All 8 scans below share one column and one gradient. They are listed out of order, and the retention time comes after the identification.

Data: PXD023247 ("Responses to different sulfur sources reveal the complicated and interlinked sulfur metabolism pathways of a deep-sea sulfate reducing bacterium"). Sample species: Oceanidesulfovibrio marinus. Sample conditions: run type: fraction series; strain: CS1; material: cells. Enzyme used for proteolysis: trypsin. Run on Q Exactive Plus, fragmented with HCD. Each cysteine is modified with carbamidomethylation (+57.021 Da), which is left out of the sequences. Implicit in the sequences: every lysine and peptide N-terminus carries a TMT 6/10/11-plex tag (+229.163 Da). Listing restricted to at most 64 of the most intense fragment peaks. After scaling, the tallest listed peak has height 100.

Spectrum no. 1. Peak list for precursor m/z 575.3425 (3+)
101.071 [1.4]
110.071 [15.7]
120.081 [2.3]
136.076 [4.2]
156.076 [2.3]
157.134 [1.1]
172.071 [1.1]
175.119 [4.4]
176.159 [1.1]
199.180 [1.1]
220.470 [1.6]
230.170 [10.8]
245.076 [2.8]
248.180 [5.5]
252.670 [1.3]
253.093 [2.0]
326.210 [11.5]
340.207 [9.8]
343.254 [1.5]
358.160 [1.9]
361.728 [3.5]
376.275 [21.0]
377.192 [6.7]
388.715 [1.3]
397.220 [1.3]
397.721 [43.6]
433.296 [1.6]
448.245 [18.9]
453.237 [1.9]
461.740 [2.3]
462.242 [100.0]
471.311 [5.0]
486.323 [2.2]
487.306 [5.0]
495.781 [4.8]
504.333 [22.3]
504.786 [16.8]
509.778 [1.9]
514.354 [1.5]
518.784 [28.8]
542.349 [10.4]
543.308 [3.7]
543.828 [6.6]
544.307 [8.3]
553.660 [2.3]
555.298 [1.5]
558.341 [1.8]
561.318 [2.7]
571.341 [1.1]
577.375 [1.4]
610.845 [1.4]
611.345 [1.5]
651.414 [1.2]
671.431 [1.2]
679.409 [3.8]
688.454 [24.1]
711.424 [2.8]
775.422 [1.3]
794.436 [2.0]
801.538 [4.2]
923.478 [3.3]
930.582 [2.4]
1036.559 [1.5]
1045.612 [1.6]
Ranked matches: {"LQAHDEILAQK": 0.99}
Peak assignments:
101.071 immonium Q
110.071 immonium H
230.170 intact tag
245.076 DE internal
252.670 y2 2+
253.093 HD internal
340.207 b4 2+
343.254 b1
358.160 DEI internal
376.275 y1
388.715 b5-H2O 2+
397.721 b5 2+
453.237 b6-H2O 2+
462.242 b6 2+
471.311 b2
486.323 y2-H2O
487.306 y2-NH3
504.333 y2
509.778 b7-H2O 2+
514.354 a3
518.784 b7 2+
542.349 b3
558.341 y3-NH3
610.845 b9 2+
611.345 b9 2+ 13C
651.414 a4
671.431 y4-NH3
679.409 b4
688.454 y4
794.436 b5
801.538 y5
923.478 b6
930.582 y6
1036.559 b7
1045.612 y7
Recorded at 28.1 min

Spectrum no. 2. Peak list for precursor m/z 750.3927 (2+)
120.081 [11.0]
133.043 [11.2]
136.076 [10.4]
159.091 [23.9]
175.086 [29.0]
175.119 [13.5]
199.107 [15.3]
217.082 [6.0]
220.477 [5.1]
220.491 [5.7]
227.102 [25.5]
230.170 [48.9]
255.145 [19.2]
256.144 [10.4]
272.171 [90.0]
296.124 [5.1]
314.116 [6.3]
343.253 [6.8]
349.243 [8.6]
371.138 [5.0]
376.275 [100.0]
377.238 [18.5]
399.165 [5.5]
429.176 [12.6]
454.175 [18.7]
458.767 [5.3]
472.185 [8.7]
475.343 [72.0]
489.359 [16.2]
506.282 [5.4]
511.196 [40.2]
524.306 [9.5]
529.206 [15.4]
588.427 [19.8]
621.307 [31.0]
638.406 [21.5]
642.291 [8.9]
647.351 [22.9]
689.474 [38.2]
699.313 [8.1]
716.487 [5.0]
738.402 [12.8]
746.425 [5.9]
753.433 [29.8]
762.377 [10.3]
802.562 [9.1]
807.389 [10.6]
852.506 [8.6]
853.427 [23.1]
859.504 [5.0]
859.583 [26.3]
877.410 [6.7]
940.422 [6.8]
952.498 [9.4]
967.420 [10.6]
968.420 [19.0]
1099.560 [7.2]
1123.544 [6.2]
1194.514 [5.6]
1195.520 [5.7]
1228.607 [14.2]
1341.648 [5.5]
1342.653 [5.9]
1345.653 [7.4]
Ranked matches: {"FFVDDVFEPR": 0.99}
Peak assignments:
120.081 immonium F
175.119 y1
230.170 intact tag
255.145 y2-NH3
272.171 y2
349.243 a1
377.238 b1
524.306 b2
647.351 y5
738.402 b4
762.377 y6
853.427 b5
877.410 y7
952.498 b6
1099.560 b7
1123.544 y9
1228.607 b8
Recorded at 52.0 min

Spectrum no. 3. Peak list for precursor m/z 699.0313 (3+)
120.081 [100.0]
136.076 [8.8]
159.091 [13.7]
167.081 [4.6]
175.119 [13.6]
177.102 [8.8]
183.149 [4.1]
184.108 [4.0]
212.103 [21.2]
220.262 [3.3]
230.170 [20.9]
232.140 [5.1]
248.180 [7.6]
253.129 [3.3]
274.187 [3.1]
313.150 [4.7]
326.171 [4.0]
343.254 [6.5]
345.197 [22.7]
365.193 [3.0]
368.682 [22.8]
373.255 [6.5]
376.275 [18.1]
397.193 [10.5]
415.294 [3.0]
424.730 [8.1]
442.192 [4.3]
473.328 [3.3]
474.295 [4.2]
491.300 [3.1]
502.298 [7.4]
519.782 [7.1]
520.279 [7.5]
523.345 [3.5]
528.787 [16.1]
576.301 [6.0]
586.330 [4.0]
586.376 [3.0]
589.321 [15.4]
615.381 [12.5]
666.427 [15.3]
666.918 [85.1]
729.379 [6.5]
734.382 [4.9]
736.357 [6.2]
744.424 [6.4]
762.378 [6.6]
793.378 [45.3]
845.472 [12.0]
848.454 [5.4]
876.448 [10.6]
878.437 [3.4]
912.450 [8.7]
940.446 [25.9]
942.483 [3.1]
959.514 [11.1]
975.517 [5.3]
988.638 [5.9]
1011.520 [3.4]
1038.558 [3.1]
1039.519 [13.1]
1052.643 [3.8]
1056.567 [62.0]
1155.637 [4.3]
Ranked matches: {"LMDM(ox)GFVPNTEIEVVR": 0.99}
Peak assignments:
120.081 immonium F
175.119 y1
184.108 PN-CO internal
212.103 PN internal
230.170 intact tag
274.187 y2
313.150 PNT internal
343.254 b1
373.255 y3
442.192 PNTE internal
474.295 b2
502.298 y4
519.782 y9-H2O 2+
520.279 y9-NH3 2+
528.787 y9 2+
589.321 b3
615.381 y5
729.379 b5-CH4SO
736.357 b4
744.424 y6
793.378 b5
845.472 y7
876.448 b6-CH4SO
912.450 a6
940.446 b6
942.483 y8-NH3
959.514 y8
975.517 b7-CH4SO
1011.520 a7
1038.558 y9-H2O
1039.519 b7
1056.567 y9
1155.637 y10
Recorded at 48.5 min

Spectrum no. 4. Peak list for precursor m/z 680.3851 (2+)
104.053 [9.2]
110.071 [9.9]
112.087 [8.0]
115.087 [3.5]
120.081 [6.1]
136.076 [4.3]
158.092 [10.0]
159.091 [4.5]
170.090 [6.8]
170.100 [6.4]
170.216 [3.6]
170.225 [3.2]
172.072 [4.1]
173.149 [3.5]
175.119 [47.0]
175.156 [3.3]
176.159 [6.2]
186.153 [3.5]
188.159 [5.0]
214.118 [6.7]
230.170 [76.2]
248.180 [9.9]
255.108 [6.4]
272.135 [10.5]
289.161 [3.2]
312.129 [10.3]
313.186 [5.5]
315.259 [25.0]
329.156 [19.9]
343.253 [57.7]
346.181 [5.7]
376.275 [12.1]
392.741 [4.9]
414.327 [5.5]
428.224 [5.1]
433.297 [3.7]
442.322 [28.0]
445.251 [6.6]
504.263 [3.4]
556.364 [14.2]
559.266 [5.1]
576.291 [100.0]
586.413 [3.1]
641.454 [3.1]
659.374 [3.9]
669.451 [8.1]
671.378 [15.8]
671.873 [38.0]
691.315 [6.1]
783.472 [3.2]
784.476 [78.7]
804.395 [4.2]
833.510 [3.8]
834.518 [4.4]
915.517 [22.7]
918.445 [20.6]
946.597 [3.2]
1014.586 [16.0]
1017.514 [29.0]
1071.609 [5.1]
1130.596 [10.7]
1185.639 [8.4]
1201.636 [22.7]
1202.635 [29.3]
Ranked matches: {"LVNLDMVGNR": 0.99}
Peak assignments:
104.053 immonium M
112.087 immonium R-NH3
158.092 y1-NH3
172.072 GN internal
175.119 y1
214.118 VN internal
230.170 intact tag
272.135 y2-NH3
289.161 y2
315.259 a1
329.156 y3-NH3
343.253 b1
346.181 y3
414.327 a2
428.224 y4-NH3
442.322 b2
445.251 y4
556.364 b3
559.266 y5-NH3
576.291 y5
641.454 a4
669.451 b4
671.378 parent-H2O 2+
671.873 parent-NH3 2+
691.315 y6
784.476 b5
804.395 y7
915.517 b6
918.445 y8
1014.586 b7
1017.514 y9
1071.609 b8
1185.639 b9
Recorded at 41.1 min

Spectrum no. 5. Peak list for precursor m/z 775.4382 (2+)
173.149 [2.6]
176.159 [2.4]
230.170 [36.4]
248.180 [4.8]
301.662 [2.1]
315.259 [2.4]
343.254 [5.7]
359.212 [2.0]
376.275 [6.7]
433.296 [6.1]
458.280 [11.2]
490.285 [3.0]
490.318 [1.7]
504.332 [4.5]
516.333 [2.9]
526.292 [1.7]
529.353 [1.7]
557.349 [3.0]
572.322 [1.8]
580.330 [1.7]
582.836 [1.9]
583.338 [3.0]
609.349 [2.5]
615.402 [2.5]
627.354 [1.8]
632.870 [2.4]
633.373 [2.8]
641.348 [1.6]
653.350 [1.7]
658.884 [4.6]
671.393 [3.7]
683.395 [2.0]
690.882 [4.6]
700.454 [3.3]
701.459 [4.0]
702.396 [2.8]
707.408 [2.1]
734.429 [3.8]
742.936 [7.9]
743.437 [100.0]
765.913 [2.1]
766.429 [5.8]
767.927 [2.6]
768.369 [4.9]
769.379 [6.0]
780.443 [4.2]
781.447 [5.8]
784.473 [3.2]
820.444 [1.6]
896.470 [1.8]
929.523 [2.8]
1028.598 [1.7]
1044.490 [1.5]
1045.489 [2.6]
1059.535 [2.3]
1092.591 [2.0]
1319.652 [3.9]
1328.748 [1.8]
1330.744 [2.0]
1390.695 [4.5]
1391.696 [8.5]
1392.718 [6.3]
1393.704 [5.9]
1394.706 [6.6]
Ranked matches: {"LDVNLGEM(ox)GK": 0.99}
Peak assignments:
230.170 intact tag
315.259 a1
343.254 b1
376.275 y1
433.296 y2
458.280 b2
516.333 y3-CH4SO
529.353 a3
557.349 b3
580.330 y3
671.393 b4
702.396 y5-CH4SO
743.437 parent-CH4SO 2+
766.429 parent-H2O 2+
784.473 b5
929.523 y7-CH4SO
1028.598 y8-CH4SO
1092.591 y8
Recorded at 35.6 min

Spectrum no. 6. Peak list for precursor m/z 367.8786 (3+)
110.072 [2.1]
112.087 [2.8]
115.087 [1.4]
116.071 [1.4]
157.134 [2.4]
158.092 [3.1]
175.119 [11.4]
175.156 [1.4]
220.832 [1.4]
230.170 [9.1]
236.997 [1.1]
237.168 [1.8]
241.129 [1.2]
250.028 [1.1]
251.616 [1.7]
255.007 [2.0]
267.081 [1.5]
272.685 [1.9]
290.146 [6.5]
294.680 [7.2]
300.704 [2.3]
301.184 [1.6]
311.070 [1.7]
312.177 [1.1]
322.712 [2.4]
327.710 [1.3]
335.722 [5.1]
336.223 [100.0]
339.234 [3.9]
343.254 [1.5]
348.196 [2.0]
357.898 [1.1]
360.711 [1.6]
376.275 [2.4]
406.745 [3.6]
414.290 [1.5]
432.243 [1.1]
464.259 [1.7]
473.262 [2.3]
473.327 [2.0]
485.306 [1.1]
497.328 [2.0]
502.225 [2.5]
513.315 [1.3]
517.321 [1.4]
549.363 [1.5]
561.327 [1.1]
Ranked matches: {"ITRPDDR": 0.95}
Peak assignments:
112.087 immonium R-NH3
158.092 y1-NH3
175.119 y1
230.170 intact tag
251.616 y4 2+
290.146 y2
300.704 b3 2+
343.254 b1
406.745 b5 2+
464.259 b6 2+
502.225 y4
Recorded at 9.1 min

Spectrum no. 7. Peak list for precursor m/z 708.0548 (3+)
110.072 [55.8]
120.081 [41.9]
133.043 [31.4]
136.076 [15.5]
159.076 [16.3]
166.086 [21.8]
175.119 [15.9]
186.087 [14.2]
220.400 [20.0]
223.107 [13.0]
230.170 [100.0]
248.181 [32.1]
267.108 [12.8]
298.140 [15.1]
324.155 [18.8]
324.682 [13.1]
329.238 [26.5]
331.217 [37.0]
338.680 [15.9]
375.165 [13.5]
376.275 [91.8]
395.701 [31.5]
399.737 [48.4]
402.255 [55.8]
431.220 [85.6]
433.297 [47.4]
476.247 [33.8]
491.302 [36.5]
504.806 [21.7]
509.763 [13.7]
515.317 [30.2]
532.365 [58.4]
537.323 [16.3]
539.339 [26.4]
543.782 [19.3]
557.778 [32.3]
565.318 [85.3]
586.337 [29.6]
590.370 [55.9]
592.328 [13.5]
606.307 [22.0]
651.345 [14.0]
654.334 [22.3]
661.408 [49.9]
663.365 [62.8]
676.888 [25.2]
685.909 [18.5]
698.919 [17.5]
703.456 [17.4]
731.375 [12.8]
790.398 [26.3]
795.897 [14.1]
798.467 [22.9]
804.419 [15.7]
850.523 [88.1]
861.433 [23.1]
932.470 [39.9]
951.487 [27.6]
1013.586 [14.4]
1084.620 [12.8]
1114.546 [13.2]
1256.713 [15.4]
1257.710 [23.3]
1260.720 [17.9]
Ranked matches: {"VWPHSDYPLHEVGK": 0.99}
Peak assignments:
110.072 immonium H
136.076 immonium Y
230.170 intact tag
329.238 b1
376.275 y1
399.737 y5 2+
433.297 y2
476.247 b6 2+
504.806 y7 2+
515.317 b2
532.365 y3
557.778 b7 2+
586.337 y8 2+
606.307 b8 2+
661.408 y4
731.375 b10 2+
795.897 b11 2+
798.467 y5
804.419 y12 2+
951.487 b6
1114.546 b7
Probably mixed in: TAYPTIYK, 2+, precursor 707.92. Ions: b2 402.255, y2 539.339, b3 565.318, y5 850.523, y6 1013.586, y7 1084.620
Recorded at 32.4 min

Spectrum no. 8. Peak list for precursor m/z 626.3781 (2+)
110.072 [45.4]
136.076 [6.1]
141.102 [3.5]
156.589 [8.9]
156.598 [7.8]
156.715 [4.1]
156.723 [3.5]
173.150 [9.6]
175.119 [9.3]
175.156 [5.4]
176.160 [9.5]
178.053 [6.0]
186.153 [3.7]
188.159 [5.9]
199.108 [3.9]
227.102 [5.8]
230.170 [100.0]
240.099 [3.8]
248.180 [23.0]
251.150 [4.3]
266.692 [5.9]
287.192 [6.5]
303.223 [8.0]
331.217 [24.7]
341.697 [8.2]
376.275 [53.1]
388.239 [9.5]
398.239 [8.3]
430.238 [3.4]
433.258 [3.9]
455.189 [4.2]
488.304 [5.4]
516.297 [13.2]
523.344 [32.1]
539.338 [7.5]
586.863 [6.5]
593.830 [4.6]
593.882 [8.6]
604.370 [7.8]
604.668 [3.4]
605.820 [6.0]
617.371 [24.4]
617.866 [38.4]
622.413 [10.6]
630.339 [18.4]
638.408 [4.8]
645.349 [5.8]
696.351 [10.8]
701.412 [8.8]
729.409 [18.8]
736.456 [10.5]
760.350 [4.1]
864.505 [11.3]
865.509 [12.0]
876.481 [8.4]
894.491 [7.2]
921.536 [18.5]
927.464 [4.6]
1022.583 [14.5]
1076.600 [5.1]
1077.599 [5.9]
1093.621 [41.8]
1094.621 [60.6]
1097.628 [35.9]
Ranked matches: {"TGQNVFK": 0.99}
Peak assignments:
230.170 intact tag
303.223 a1
331.217 b1
376.275 y1
388.239 b2
488.304 a3
516.297 b3
523.344 y2
617.371 parent-H2O 2+
617.866 parent-NH3 2+
622.413 y3
630.339 b4
701.412 a5
729.409 b5
736.456 y4
864.505 y5
865.509 y5 13C
876.481 b6
921.536 y6
Recorded at 24.4 min